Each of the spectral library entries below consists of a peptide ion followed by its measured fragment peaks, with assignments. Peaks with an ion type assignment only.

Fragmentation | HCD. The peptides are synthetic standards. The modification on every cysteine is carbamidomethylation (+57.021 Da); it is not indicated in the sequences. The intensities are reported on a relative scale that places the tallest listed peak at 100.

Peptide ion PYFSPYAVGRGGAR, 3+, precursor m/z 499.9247
120.081 3 immonium F
136.076 9 immonium Y
175.119 6 y1
207.113 2 int. FS-CO
233.129 41 a2
235.108 2 int. FS
261.124 17 b2
283.144 3 int. YF-CO
311.140 2 int. YF
332.161 2 int. FSP
348.155 1 int. SPY
360.199 2 y4
372.217 2 y8^2
398.173 1 int. YFS
408.193 3 b3
453.748 2 y9^2
467.230 1 a4
493.763 7 y10-NH3^2
495.226 1 b4
502.276 31 y10^2
536.784 1 y11-H2O^2
537.281 4 y11-NH3^2
545.792 39 y11^2
556.297 4 y6-NH3
610.319 4 y12-H2O^2
619.326 100 y12^2
655.364 3 y7-NH3
691.850 3 y13-H2O^2
700.858 61 y13^2
726.403 4 y8-NH3
889.466 3 y9-NH3
986.514 3 y10-NH3
1003.539 2 y10
1073.542 2 y11-NH3
P(correct): 0.99

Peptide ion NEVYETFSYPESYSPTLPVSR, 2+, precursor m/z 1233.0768
175.119 3 y1
216.098 2 a2
244.093 15 b2
262.150 4 y2
315.168 3 a3
343.161 27 b3
376.148 3 int. YET-H2O
394.159 3 int. YET
458.272 51 y4
506.222 6 b4
571.357 3 y5
635.263 7 b5
718.305 5 b6-H2O
736.315 8 b6
769.455 22 y7
856.492 15 y8
865.367 9 b7-H2O
883.384 4 b7
970.408 6 b8
1106.581 7 y10
1115.468 7 b9-H2O
1332.679 100 y12
1495.748 17 y13
1582.776 24 y14
1729.854 8 y15
1830.891 5 y16
1959.931 3 y17
P(correct): 0.99

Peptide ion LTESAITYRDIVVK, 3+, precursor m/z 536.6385
129.102 100 y1-H2O
130.087 56 y1-NH3
136.076 25 immonium Y
147.113 89 y1
187.144 66 a2
197.128 28 b2-H2O
215.139 35 b2
228.171 10 y2-H2O
246.181 59 y2
270.109 14 int. ESA-H2O
288.119 11 int. ESA
458.335 9 y4
497.298 9 y8^2
632.868 21 y11^2
697.387 17 y12^2
747.914 17 y13^2
748.411 23 y13^2 M+1
892.517 13 y7
993.573 43 y8
1106.661 15 y9
1150.580 12 b10
1177.703 10 y10
1264.723 16 y11
P(correct): 0.99

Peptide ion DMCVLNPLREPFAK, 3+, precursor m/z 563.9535
120.081 4 immonium F
129.102 2 y1-H2O
130.086 1 y1-NH3
133.043 11 immonium C(cam)
147.113 4 y1
217.134 3 int. PF-CO
218.152 3 y2
219.080 41 a2
228.134 1 int. LN
229.065 2 b2-H2O
232.112 7 int. CV-CO
245.129 3 int. PF
247.075 10 b2
260.106 6 int. CV
373.190 2 int. CVL
379.111 1 a3
407.106 10 b3
462.272 5 y4
479.280 11 y8^2
481.931 16 y12^3
525.613 3 y13^3
536.301 15 y9^2
592.844 46 y10^2
642.378 49 y11^2
713.880 4 y12-NH3^2
722.393 100 y12^2
957.554 7 y8
1071.600 2 y9
1184.690 2 y10
P(correct): 0.99

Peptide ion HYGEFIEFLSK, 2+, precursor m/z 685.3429
110.071 100 immonium H
120.081 28 immonium F
129.102 17 y1-H2O
130.086 9 y1-NH3
136.076 6 immonium Y
147.113 19 y1
216.134 12 y2-H2O
233.165 4 int. FI-CO
234.145 60 y2
243.134 3 int. IE
261.159 3 int. FI
273.134 85 a2
277.118 4 int. EF
301.129 94 b2
334.140 7 int. GEF
340.140 7 b3-H2O
347.229 18 y3
350.134 4 int. YGE
358.151 3 b3
374.176 4 b6^2
390.202 8 int. EFI
438.698 7 b7^2
447.225 5 int. GEFI
487.193 11 b4
494.297 27 y4
497.204 4 int. YGEF
537.272 3 int. FIEF
605.331 3 y5-H2O
606.265 5 a5
623.340 16 y5
634.262 17 b5
676.338 18 precursor-H2O^2
719.352 5 a6
736.426 7 y6
747.346 20 b6
848.394 3 a7
876.389 48 b7
883.494 10 y7
995.463 9 a8
1005.446 3 b8-H2O
1012.531 5 y8
1023.458 36 b8
1051.545 3 y9-H2O
1069.557 63 y9
1108.549 5 a9
1136.540 14 b9
1205.571 2 b10-H2O
1223.579 4 b10
1232.621 41 y10
P(correct): 0.99